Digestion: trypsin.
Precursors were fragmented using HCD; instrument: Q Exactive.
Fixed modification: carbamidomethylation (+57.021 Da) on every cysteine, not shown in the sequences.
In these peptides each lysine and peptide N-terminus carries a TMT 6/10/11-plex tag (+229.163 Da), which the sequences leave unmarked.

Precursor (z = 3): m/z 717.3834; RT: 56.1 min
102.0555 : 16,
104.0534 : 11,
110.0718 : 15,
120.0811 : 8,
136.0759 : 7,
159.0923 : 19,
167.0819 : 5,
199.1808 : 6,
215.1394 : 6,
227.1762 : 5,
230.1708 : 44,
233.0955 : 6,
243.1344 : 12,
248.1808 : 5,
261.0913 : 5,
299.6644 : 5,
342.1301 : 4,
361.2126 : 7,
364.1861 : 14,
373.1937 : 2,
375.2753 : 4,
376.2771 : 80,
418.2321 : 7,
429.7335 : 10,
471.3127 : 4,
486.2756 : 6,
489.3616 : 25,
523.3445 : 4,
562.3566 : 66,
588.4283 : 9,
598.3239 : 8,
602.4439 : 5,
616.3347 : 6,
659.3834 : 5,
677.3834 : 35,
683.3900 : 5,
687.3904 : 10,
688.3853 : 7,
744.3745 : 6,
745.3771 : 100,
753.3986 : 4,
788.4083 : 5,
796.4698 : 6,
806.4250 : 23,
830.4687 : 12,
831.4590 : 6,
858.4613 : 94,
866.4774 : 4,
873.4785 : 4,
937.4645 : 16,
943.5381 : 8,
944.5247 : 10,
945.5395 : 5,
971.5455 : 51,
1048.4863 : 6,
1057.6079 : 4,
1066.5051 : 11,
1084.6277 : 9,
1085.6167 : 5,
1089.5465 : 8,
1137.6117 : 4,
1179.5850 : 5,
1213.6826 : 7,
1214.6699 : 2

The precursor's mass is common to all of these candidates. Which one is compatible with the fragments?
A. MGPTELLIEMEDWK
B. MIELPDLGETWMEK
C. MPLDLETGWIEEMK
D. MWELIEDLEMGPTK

Chosen: A (MGPTELLIEMEDWK). Matched b and y ions: 15 for A, 2 for B, 2 for C and 2 for D.

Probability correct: 99%
Fragment annotation: 745.3771 = b5; 858.4613 = b6; 376.2771 = y1; 562.3566 = y2; 971.5455 = b7; 230.1708 = tag ion; 677.3834 = y3; 806.4250 = y4; 159.0923 = immonium W; 937.4645 = y5; 102.0555 = immonium E; 830.4687 = a6; 243.1344 = int EL; 1066.5051 = y6; 104.0534 = immonium M; 1084.6277 = b8; 598.3239 = b4-H2O; 361.2126 = b1; 418.2321 = b2; 1213.6826 = b9; 233.0955 = int EM-CO; 616.3347 = b4; 215.1394 = int EL-CO; 199.1808 = int LL-CO; 261.0913 = int EM; 1179.5850 = y7; 227.1762 = int LL; 788.4083 = y4-H2O